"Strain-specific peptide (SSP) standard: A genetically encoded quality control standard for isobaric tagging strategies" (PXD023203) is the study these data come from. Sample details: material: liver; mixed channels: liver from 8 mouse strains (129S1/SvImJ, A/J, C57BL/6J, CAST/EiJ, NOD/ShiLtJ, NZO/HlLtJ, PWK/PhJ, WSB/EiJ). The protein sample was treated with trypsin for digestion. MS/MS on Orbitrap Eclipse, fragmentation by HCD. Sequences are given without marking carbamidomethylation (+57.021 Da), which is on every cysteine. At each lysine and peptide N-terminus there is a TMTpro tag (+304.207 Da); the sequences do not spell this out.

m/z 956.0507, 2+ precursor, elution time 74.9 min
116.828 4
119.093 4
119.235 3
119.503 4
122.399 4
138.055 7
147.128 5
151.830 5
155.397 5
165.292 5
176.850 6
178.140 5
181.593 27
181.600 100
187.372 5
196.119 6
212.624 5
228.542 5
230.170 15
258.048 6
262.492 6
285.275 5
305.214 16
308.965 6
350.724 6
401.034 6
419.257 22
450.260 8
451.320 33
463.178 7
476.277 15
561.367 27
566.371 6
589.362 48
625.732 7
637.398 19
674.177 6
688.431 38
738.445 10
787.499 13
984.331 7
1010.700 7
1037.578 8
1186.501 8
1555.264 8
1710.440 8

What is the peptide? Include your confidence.
NGLVVSNGQTWK
Reliability: secure, 99%
Other candidates: nothing close

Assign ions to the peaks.
intact tag = 305.21, b1 = 419.26, y1 = 451.32, b2 = 476.28, a3 = 561.37, b3 = 589.36, y2 = 637.40, b4 = 688.43, y3 = 738.45, b5 = 787.50, y6 = 1037.58

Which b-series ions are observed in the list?
b1, b2, b3, b4 and b5.

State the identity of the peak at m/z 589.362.
At m/z 589.362 the ion is b3, which denotes the first 3 residues (NGL), charge 1+.

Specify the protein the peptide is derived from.
Cytochrome P450 2J5 (Cyp2j5, O54749), residues 124 to 135.